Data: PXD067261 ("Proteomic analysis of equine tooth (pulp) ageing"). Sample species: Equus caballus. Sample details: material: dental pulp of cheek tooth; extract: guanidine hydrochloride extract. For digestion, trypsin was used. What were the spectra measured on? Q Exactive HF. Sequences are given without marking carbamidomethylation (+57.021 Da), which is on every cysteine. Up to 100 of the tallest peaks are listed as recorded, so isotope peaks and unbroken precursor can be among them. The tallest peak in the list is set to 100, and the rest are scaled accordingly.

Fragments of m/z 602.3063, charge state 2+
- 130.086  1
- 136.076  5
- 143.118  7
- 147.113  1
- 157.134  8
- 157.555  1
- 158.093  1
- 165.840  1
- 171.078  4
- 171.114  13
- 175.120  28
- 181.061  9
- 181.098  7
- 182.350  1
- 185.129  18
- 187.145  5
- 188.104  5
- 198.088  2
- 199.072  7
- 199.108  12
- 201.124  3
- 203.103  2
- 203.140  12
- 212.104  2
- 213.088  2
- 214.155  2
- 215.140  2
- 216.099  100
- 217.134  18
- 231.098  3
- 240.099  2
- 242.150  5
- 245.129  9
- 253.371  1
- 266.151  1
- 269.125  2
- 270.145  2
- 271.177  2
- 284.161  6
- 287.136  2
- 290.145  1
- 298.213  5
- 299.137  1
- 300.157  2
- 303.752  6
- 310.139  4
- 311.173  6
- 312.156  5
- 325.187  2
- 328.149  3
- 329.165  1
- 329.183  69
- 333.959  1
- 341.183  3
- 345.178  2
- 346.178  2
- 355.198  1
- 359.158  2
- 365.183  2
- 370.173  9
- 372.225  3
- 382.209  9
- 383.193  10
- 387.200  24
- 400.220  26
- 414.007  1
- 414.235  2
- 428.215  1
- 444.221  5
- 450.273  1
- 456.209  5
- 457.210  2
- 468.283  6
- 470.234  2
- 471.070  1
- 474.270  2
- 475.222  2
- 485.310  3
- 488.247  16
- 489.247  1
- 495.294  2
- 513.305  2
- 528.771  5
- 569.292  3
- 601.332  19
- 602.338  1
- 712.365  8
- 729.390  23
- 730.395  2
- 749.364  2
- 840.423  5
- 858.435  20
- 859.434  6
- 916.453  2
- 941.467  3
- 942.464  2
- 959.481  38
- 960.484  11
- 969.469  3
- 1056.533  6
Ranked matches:
1. FPTEQLTPDR [99%]
PTMs: none
Elemental formula: C53H82N14O18
Calculated mass: 1202.5932 Da
Bond coverage: 8 of 9
From protein: Myeloperoxidase (MPO, F7BZ88)
Location: 211-220
Precursor neutral mass: 1202.598 Da
Fragment ions:
- 158.093: y1-17
- 175.120: y1
- 217.134: a2
- 245.129: b2
- 290.145: y2
- 310.139: internal-PTE-18
- 328.149: internal-PTE
- 346.178: b3
- 359.158: internal-TEQ
- 370.173: y3-17
- 387.200: y3
- 456.209: internal-PTEQ
- 457.210: internal-PTEQ iso1
- 470.234: y4-18
- 475.222: b4
- 488.247: y4
- 489.247: y4 iso1
- 528.771: y9^2
- 569.292: internal-PTEQL
- 712.365: y6-17
- 729.390: y6
- 730.395: y6 iso1
- 840.423: y7-18
- 858.435: y7
- 859.434: y7 iso1
- 941.467: y8-18
- 942.464: y8-18 iso1
- 959.481: y8
- 960.484: y8 iso1
- 1056.533: y9